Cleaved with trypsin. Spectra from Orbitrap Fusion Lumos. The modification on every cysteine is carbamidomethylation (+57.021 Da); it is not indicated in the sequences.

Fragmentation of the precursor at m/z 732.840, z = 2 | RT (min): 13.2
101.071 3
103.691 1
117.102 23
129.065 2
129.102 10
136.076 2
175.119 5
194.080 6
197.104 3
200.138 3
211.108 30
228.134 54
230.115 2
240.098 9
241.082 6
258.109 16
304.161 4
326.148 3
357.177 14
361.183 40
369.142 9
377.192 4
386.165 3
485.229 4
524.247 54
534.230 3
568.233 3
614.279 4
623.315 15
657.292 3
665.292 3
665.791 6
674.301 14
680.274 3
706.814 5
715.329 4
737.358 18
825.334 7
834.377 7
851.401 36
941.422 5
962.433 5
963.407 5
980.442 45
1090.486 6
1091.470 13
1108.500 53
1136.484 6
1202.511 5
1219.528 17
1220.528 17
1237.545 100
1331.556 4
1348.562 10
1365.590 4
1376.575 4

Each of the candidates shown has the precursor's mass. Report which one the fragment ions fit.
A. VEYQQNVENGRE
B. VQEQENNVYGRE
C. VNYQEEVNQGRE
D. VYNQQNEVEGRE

The answer is B. b and y ions matched in the spectrum: 3 for A, 13 for B, 3 for C and 3 for D.

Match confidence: almost certain
Annotated peaks: 101.07 immonium Q, 136.08 immonium Y, 200.14 a2, 211.11 b2-17, 228.13 b2, 230.12 int. QE-28, 240.10 int. QE-18, 258.11 int. QE, 304.16 y2, 357.18 b3, 361.18 y3, 377.19 int. YGR, 386.17 int. QEQ, 524.25 y4, 614.28 b5, 623.32 y5, 674.30 y11-18(2+), 737.36 y6, 825.33 b7-17, 834.38 y7-17, 851.40 y7, 962.43 y8-18, 980.44 y8, 1090.49 y9-18, 1091.47 y9-17, 1108.50 y9, 1219.53 y10-18, 1220.53 y10-17, 1237.55 y10, 1365.59 y11